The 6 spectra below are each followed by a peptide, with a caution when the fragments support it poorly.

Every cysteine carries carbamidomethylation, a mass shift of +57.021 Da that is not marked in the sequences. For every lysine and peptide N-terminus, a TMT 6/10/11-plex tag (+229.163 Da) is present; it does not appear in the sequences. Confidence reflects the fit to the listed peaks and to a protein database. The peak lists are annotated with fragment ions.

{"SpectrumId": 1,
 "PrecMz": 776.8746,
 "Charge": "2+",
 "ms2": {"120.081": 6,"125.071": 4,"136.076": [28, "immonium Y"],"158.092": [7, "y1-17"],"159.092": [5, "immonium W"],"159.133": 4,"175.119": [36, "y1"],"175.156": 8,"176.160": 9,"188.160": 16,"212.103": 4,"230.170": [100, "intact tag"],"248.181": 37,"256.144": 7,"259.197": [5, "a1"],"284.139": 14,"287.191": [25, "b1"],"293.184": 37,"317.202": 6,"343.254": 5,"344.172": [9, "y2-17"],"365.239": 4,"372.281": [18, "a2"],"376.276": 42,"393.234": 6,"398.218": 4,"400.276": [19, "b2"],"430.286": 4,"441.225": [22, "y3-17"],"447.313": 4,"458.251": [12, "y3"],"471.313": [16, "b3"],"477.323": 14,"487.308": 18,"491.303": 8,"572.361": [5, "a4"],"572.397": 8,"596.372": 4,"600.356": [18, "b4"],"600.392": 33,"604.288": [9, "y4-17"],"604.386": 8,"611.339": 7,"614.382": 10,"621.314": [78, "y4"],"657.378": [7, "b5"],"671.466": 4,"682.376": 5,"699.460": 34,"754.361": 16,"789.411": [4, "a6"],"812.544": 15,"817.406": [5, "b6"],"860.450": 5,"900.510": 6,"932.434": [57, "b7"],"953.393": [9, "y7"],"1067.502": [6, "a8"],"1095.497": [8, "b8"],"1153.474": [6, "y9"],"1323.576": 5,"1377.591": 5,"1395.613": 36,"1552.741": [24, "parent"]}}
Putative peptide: GIAEGCDYPWR 99%
Calculated mass: 1551.7343 Da; Intensity explained: 54%; Order not fixed by the main ion series: P9-W10

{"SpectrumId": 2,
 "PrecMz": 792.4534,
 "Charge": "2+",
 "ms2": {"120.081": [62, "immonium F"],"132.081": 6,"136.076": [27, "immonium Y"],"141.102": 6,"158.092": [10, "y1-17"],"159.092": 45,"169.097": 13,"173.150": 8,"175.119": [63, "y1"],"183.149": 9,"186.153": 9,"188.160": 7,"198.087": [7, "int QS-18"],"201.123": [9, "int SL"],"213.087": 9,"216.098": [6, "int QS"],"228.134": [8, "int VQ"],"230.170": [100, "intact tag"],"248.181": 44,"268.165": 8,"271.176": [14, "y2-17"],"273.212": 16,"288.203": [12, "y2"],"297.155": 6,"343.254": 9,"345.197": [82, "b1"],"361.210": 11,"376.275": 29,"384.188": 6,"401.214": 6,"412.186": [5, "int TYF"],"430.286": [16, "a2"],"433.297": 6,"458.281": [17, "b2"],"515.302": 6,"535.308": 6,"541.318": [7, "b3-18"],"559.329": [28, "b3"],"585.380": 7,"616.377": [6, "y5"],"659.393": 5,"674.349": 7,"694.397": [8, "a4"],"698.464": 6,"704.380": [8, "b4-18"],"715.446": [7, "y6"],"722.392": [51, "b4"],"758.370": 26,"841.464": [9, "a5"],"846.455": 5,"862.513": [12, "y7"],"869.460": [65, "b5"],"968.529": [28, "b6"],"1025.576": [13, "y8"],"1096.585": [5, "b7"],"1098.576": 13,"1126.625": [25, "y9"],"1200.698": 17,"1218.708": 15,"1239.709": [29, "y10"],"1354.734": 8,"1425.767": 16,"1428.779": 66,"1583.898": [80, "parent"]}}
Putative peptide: DITYFVQSLLR 99%
Calculated mass: 1582.8922 Da; Intensity explained: 64%; Order not fixed by the main ion series: S8-L9

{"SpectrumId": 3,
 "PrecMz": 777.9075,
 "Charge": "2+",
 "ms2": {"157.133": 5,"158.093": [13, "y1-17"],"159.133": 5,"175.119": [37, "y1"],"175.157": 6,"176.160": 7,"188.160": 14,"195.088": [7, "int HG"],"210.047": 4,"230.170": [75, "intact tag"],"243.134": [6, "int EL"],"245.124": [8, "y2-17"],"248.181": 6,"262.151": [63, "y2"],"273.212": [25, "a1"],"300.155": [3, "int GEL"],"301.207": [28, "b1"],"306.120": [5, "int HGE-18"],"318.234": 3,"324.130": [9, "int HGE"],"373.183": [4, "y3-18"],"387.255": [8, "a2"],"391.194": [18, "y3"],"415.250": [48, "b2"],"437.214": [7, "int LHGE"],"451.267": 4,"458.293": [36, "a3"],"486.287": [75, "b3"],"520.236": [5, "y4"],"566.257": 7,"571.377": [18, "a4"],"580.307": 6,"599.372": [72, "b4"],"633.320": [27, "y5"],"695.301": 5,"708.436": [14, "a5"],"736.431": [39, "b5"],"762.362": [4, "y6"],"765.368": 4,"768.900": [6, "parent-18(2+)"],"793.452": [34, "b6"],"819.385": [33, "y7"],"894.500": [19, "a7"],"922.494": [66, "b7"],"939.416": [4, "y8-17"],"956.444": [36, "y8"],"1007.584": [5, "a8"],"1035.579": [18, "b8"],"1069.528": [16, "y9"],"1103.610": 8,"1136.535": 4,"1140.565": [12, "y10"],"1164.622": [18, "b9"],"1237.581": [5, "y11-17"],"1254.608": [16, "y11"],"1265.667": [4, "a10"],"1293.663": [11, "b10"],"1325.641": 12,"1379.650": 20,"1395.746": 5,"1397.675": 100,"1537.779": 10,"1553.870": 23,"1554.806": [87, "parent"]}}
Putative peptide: ANALHGELEESR 99%
Calculated mass: 1553.8001 Da; Intensity explained: 80%; Order not fixed by the main ion series: none

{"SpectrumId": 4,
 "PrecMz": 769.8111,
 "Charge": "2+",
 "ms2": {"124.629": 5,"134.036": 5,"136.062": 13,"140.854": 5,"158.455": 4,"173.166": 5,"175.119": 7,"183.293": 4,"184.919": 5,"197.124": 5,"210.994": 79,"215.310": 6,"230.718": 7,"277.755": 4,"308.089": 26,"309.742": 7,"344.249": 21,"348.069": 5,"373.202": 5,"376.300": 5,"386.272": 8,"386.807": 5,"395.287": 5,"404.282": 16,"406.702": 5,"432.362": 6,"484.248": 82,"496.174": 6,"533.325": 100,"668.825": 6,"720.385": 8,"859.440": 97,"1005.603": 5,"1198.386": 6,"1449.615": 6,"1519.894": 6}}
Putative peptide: unassigned

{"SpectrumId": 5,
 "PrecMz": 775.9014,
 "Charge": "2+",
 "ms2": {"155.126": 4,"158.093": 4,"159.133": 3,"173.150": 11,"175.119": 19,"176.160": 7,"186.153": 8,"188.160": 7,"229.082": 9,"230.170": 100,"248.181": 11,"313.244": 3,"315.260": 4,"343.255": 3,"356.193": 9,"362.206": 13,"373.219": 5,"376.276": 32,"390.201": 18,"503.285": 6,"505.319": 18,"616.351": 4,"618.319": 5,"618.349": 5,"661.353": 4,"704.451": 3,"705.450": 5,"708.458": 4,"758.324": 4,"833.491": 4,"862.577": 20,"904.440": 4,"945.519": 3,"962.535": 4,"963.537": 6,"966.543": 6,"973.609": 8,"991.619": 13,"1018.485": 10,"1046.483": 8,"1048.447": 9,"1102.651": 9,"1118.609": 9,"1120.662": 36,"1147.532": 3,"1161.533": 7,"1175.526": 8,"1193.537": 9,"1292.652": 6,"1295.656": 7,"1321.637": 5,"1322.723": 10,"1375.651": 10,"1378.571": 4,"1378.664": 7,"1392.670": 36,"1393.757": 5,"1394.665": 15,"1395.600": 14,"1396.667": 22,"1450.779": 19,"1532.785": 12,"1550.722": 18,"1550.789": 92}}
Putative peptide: no peptide assigned

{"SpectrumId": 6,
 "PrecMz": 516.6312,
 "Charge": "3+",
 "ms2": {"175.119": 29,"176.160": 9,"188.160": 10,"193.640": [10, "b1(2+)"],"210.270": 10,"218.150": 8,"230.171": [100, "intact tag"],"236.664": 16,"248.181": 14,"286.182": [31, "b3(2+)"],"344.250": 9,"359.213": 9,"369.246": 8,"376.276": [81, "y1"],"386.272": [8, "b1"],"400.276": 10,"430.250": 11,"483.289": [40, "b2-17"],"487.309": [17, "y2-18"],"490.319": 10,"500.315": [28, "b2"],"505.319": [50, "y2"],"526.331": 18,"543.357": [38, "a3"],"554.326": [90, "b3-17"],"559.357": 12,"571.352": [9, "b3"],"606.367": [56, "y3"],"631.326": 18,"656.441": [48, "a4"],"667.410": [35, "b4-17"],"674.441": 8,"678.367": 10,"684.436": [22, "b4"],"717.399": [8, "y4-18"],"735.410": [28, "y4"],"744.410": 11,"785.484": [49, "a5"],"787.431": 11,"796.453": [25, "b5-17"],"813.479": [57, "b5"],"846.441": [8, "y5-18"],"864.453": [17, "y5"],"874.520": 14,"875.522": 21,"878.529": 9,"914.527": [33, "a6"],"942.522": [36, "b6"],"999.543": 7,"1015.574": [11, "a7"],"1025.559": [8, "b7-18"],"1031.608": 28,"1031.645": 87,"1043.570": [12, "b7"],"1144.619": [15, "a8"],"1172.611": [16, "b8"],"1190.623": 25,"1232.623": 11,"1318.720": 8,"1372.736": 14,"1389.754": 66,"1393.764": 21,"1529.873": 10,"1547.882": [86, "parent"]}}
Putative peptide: RNALEETEK 99%
Calculated mass: 1546.8721 Da; Intensity explained: 66%; Order not fixed by the main ion series: none

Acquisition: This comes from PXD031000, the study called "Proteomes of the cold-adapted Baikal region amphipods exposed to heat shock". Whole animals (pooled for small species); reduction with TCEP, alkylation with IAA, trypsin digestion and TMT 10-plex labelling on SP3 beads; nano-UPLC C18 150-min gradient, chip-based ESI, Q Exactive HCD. Sample details: organism: Eulimnogammarus verrucosus; material: whole body; mixed conditions: heat shock (24.6 °C, 24 h), control 6 °C before and after exposition, pooled reference. Digestion was done with trypsin. The peptides were measured on Q Exactive. Processing: isotope clusters collapsed and converted to charge 1; other peaks left as measured.